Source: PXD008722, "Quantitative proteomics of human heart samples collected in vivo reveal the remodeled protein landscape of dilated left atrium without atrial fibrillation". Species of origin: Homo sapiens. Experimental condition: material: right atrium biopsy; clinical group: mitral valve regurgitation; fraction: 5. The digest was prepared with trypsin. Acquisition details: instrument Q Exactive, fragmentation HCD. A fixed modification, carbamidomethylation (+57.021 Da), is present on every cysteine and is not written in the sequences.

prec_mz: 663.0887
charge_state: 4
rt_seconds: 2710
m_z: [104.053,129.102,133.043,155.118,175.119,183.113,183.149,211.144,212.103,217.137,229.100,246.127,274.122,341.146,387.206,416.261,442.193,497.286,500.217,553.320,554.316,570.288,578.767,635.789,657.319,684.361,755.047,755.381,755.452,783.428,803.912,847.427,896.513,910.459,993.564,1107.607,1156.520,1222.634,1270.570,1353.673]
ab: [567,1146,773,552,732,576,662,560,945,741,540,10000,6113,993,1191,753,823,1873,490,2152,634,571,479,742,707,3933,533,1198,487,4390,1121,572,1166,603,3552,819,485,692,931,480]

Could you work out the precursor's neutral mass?
Multiplying (m/z − 1.00728) by 4 gives a neutral mass of 2648.326 Da.

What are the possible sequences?
#1 CIIPNETKSPGVMDNPLVMHQLR	99%

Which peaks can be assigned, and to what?
M immonium	104.05
a1	133.04
y1	175.12
int. IP-CO	183.15
int. IP	211.14
int. PN	212.10
a2	246.13
b2	274.12
int. PNE	341.15
b3	387.21
y3	416.26
int. PNET	442.19
y8²⁺	497.29
int. PGVMD	500.22
y4	553.32
int. PNETK	570.29
int. PNETKS	657.32
y5	684.36
y20³⁺	755.05
y13²⁺	755.38
y6	783.43
y14²⁺	803.91
y15²⁺	847.43
y7	896.51
y8	993.56
y9	1107.61
y10	1222.63
y11	1353.67